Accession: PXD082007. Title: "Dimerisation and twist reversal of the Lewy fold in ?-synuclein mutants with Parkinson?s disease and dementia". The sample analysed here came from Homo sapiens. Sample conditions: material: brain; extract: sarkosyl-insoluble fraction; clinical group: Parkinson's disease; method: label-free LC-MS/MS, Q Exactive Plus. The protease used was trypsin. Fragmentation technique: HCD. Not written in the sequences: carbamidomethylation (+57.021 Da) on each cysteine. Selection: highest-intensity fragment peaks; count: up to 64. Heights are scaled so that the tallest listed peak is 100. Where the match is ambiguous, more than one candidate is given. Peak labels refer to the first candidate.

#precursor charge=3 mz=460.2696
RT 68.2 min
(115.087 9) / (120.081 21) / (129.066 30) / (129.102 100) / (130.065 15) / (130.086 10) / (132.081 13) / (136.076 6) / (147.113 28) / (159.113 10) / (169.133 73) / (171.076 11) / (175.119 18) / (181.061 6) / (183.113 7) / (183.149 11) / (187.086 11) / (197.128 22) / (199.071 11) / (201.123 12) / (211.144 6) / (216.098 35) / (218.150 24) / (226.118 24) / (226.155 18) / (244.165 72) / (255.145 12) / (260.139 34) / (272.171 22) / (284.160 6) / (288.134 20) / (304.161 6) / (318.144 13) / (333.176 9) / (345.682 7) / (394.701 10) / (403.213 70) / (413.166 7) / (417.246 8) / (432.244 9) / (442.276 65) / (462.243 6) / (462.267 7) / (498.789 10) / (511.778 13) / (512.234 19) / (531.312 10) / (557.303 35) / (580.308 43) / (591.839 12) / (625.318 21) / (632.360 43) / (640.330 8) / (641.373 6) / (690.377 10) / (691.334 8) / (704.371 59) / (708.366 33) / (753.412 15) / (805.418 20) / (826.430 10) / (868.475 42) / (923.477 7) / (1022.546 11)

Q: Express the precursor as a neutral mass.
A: The m/z less the proton mass (1.00728), all multiplied by 3, is 1377.787 Da.

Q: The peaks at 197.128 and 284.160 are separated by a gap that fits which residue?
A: Gap of 87.032 observed, consistent with residue mass 87.032 for serine (S).

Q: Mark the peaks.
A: 129.102 = y1-H2O, 169.133 = a2, 244.165 = y2, 868.475 = y8, 147.113 = y1, 197.128 = b2, 625.318 = int. PGEEVI, 512.234 = int. PGEEV, 226.155 = y2-H2O, 753.412 = y7-H2O, 511.778 = b10 2+, 591.839 = y11 2+, 1022.546 = b10, 130.086 = y1-NH3, 498.789 = y9 2+, 413.166 = int. PGEE, 923.477 = b9, 462.243 = b9 2+, 641.373 = y12 2+, 284.160 = b3

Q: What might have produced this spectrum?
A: PVSVKPGEEVIPK
Est. probability: 0.99
Competing matches: none

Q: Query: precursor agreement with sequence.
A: A theoretical m/z of 460.2695 puts the error at +0.1 ppm.